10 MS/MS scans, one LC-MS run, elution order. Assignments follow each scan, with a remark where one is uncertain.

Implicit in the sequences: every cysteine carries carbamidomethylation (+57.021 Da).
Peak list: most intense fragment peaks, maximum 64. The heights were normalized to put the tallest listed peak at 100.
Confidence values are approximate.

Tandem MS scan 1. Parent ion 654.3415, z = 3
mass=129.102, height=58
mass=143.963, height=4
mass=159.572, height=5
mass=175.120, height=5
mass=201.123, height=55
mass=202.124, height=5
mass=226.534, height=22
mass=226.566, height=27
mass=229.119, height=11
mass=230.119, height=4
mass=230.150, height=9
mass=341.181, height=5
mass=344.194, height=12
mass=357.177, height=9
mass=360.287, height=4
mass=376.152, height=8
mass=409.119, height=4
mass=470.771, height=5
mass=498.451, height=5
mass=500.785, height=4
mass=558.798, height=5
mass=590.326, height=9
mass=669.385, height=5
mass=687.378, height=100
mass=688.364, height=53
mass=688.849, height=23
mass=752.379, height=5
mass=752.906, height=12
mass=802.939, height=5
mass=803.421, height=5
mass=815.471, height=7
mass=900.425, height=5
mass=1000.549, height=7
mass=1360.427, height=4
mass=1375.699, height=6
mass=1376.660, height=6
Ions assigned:
175.120 y1
201.123 a2
229.119 b2
230.150 int TK
344.194 y7^2
357.177 b3
376.152 int PYD
500.785 y10^2
590.326 y6
687.378 y7
688.364 y13^2
802.939 y15^2
815.471 y8
1000.549 y10
1375.699 y13
Candidate: DIQTKPYDGQKPGTSGLR (confidence 90%)
Mods: none
Formula: C84H137N25O29
Precursor mass error: +0.6 ppm
Share of listed intensity explained: 58%

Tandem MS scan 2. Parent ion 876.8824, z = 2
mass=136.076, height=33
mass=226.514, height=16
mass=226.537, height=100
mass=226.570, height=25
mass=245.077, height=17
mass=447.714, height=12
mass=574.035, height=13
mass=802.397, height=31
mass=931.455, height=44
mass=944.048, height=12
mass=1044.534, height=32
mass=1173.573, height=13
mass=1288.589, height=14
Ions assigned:
136.076 Imm-Y
245.077 int DE
802.397 y6
931.455 y7
1044.534 y8
1173.573 y9
1288.589 y10
Candidate: YGDEDELELEQQER (confidence 90%)
Mods: none
Formula: C72H109N19O32
Precursor mass error: +0.9 ppm
Share of listed intensity explained: 51%

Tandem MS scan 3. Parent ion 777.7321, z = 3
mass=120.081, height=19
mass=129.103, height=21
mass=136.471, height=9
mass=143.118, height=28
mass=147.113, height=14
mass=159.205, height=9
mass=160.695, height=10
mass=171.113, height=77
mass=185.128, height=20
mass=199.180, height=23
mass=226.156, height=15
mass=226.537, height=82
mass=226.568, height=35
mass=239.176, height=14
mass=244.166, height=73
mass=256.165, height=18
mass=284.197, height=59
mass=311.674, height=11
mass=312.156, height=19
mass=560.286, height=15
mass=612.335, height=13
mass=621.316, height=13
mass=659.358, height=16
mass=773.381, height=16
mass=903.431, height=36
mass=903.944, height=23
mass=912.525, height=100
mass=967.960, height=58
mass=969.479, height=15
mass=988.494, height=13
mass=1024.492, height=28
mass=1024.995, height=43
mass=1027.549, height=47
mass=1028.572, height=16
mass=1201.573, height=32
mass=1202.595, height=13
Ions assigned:
129.103 y1-H2O
143.118 a2
147.113 y1
171.113 b2
226.156 y2-H2O
244.166 y2
284.197 b3
560.286 y5
659.358 y6
903.431 y17^2
967.960 y18^2
1024.492 y19^2
1024.995 y19^2 iso1
Candidate: VALIESSDRLGGTCVNVGCVPK (confidence 90%)
Mods: only the fixed ones
Formula: C97H167N29O33S2
Precursor mass error: +1.0 ppm
Share of listed intensity explained: 46%

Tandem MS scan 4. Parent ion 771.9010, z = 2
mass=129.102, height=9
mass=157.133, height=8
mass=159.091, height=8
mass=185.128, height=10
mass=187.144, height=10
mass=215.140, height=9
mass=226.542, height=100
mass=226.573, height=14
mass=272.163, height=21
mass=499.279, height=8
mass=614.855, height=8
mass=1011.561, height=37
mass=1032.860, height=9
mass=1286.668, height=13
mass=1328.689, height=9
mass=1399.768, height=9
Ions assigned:
187.144 a2
215.140 b2
272.163 b3
1011.561 y9
Candidate: TLGMEPLVEVNNAR (confidence 60%); else something else (confidence 40%)

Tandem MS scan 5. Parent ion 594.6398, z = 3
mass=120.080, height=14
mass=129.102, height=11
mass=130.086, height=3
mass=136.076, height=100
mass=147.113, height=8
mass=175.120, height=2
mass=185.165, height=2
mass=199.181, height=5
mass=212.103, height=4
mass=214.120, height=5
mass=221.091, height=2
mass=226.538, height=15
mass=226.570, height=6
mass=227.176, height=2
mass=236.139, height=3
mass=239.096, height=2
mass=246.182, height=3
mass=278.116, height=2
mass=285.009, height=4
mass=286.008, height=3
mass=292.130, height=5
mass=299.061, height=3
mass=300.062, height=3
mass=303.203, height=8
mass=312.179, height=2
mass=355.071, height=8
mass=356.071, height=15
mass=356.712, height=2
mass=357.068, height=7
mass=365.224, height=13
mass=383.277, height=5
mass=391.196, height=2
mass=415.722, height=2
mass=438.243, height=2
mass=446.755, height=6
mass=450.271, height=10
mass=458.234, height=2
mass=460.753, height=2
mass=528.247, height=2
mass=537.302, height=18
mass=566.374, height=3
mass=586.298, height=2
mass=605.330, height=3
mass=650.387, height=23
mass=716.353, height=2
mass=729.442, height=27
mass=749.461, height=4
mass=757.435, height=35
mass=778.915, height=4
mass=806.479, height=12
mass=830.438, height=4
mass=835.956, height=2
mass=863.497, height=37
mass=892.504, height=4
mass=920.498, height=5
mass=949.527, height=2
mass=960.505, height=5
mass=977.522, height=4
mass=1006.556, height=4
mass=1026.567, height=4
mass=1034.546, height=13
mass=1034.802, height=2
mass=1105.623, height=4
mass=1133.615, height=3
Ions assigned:
120.080 Imm-F
175.120 y1
415.722 y7^2
605.330 y5
716.353 y6-NH3
830.438 y7
977.522 y8
Candidate: FPTTTIGSFPQTSEIR (confidence 90%)
Mods: none
Formula: C80H124N20O26
Precursor mass error: -1.1 ppm
Share of listed intensity explained: 6%
Another precursor seems to contribute: LLRPNYYGGVLSFGVK, 3+, precursor 595.00. Ions: y1 147.113, b2 227.176, y2 246.182, y3 303.203, b3 383.277, y4 450.271, y5 537.302, y6 650.387, y7 749.461, b6 757.435, y8 806.479, y9 863.497, b7 920.498, y10 1026.567, b9 1034.546, b10 1133.615

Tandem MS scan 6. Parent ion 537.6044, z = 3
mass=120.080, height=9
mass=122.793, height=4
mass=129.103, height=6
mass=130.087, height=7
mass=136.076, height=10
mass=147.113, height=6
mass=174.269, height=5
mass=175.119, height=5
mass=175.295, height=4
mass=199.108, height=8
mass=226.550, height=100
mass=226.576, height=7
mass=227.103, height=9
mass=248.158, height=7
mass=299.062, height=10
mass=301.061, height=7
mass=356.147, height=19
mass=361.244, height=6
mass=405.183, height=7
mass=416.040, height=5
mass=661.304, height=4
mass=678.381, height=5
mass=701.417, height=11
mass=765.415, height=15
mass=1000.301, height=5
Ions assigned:
120.080 Imm-F
129.103 y1-H2O
130.087 y1-NH3
147.113 y1
248.158 y2
361.244 y3
678.381 y6
701.417 y7-CH4SO
765.415 y7
Candidate: EFTPEEISAM(+15.99)VLTK (confidence 90%)
Mods: oxidation on M10
Formula: C71H115N15O25S
Precursor mass error: +0.3 ppm
Share of listed intensity explained: 26%

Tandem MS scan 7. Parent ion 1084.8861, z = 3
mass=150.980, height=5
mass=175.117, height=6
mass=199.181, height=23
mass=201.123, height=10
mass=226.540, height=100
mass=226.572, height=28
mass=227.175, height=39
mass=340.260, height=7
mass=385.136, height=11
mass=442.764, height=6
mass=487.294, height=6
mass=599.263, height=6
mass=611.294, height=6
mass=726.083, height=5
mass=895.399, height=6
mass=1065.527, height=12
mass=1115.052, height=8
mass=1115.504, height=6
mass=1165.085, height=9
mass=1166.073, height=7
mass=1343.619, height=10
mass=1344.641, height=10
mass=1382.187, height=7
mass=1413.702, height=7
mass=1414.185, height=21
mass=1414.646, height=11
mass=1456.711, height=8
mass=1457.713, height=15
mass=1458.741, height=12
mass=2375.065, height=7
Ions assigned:
175.117 y1
199.181 a2
227.175 b2
340.260 b3
385.136 int PDGD
487.294 y4
599.263 int PDGDIT
1165.085 y21^2
1343.619 y11
1413.702 y26^2
1456.711 y12
1457.713 y12 iso1
Candidate: ILISPDGDITVTNDGATILSQM(+15.99)EVEHQIAR (confidence 90%)
Mods: oxidation on M22
Formula: C138H230N38O50S
Precursor mass error: +0.6 ppm
Share of listed intensity explained: 36%

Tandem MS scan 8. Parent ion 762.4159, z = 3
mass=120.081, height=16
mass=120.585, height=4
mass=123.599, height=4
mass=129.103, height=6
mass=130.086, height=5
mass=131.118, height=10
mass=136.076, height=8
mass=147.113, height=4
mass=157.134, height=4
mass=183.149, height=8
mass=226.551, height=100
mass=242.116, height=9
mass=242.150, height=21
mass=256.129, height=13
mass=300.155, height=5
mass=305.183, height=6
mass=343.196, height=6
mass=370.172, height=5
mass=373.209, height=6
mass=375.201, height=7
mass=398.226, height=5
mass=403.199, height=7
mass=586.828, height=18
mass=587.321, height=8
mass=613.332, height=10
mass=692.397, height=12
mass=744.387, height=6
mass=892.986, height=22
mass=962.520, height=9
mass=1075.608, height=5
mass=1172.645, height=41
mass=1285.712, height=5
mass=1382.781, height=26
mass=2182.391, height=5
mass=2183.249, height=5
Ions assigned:
120.081 Imm-F
242.150 b2
256.129 int SAP
343.196 b3
373.209 y6-H2O^2
403.199 int PGTF
586.828 y11^2
613.332 int PGTFPI
892.986 y17^2
962.520 y9
1075.608 y10
1172.645 y11
1285.712 y12
1382.781 y13
Candidate: IQTSAPGTFPIPIGAALKEMSR (confidence 90%)
Mods: none
Formula: C102H169N27O30S
Precursor mass error: +0.4 ppm
Share of listed intensity explained: 47%

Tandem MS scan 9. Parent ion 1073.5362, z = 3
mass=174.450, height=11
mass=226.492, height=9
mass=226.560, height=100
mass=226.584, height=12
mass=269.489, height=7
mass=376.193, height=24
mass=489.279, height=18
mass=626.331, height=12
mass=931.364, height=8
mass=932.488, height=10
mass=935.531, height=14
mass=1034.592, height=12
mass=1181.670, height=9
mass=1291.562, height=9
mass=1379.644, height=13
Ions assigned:
376.193 y3
489.279 y4
626.331 b5
932.488 y8
935.531 b8
1034.592 b9
1181.670 b10
Candidate: LLDHFPLVVFQTGSGTQSNMNTNEVISNR (confidence 90%)
Mods: none
Formula: C139H220N40O46S
Precursor mass error: +1.3 ppm
Share of listed intensity explained: 37%

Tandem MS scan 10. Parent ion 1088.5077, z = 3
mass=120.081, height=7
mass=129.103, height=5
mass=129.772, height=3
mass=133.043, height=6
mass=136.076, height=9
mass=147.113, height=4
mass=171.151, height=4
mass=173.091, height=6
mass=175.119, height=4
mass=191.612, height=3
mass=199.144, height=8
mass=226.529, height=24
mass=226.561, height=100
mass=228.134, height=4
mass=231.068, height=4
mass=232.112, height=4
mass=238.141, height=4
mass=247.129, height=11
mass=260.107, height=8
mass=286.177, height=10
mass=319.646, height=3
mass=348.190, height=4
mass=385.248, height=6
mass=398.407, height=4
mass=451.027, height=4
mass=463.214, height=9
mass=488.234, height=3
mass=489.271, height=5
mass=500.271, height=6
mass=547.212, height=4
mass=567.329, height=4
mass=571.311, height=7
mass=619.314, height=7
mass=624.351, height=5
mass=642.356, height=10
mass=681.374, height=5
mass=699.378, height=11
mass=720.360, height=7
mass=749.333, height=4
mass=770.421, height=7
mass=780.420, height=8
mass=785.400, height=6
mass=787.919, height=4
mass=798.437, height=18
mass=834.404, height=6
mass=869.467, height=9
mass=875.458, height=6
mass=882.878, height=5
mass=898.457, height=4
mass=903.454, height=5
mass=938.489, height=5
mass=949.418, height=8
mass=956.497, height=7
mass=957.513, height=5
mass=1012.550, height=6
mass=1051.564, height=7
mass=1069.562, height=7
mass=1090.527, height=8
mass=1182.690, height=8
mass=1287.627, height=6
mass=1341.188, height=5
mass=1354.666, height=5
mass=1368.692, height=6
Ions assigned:
129.103 y1-H2O
147.113 y1
232.112 y4^2
348.190 y3
463.214 y4
619.314 y6
720.360 y7
785.400 b7
834.404 y8
949.418 y9
1287.627 b11
Candidate: M(+15.99)APLGLWLEMEIGITGGEEDGVDNTGVDNSK (confidence 75%); else MAPLGLWLEM(+15.99)EIGITGGEEDGVDNTGVDNSK (confidence 10%)

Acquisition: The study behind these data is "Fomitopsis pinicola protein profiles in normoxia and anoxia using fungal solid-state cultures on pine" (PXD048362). This one is from Fomitopsis pinicola. The enzyme used for digestion was trypsin. Acquired on Orbitrap Exploris 480.